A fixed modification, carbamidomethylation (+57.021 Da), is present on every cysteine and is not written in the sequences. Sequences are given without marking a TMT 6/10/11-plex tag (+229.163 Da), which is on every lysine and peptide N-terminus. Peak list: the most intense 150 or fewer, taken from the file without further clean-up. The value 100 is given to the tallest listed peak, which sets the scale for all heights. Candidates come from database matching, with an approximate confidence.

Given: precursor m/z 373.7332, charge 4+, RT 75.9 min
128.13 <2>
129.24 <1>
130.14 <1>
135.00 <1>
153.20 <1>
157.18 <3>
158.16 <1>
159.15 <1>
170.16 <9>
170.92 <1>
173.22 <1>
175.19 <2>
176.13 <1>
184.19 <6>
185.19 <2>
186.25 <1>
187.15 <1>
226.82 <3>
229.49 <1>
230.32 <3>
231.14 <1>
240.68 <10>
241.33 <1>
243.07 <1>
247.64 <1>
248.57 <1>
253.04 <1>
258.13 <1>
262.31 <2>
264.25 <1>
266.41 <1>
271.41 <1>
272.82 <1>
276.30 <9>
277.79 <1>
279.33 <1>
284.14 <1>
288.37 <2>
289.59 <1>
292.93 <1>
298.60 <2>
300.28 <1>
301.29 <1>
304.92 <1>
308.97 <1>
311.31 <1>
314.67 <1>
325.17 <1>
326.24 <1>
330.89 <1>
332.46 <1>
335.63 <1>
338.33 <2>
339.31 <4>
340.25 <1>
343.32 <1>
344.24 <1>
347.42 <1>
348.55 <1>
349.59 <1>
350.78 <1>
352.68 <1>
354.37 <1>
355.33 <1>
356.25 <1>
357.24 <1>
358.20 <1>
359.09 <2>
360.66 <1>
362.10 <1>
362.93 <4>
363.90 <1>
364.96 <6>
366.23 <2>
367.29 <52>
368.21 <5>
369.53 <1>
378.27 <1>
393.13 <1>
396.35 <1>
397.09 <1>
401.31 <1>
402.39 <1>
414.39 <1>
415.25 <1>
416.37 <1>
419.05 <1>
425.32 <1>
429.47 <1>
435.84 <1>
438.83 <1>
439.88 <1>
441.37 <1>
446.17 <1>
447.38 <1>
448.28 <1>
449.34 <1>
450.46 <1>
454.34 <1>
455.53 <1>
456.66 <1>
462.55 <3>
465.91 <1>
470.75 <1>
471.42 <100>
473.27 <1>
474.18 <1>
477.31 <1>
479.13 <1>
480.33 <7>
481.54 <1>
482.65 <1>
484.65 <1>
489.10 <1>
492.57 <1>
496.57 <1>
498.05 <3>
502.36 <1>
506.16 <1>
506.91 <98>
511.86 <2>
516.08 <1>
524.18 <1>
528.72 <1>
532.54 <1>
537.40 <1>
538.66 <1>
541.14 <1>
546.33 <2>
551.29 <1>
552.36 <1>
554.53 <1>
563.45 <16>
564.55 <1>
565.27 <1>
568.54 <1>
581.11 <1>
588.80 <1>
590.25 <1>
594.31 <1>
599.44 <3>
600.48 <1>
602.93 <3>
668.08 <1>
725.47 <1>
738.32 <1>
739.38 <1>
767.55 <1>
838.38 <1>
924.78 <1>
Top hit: HLAWRPTLLR (secure, 99%)
PTMs: only the fixed ones
Molecular formula: C67[13C]4H115N20[15N]O14
Intensity explained: 76%
Backbone bonds with an ion: 6 of 9
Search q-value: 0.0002
Organism: Paratrimastix pyriformis
Neutral mass: 1490.904 Da
Order not shown by the fragments: W4-R5, P6-L8
Peak annotations:
157.18,y1-H2O+
175.19,y1+
184.19,b1++
240.68,b2++
276.30,b3++
288.37,y2+
339.31,a1+
367.29,b1+
368.21,b1+ isotope
471.42,y7++
480.33,b2+
506.91,y8++
563.45,y9++
599.44,y5+
600.48,y5+ isotope
602.93,b8++

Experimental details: Source species: Paratrimastix pyriformis. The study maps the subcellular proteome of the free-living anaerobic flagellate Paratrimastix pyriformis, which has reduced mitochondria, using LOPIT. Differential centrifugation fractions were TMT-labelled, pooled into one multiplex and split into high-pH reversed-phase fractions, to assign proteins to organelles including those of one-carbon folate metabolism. The sample: material: cells; tmt channels: differential centrifugation subcellular fractions (LOPIT). Cleavage enzyme: trypsin. Data were collected with CID fragmentation on Orbitrap Fusion. Fragment masses are of low resolution, good to about 0.5 m/z.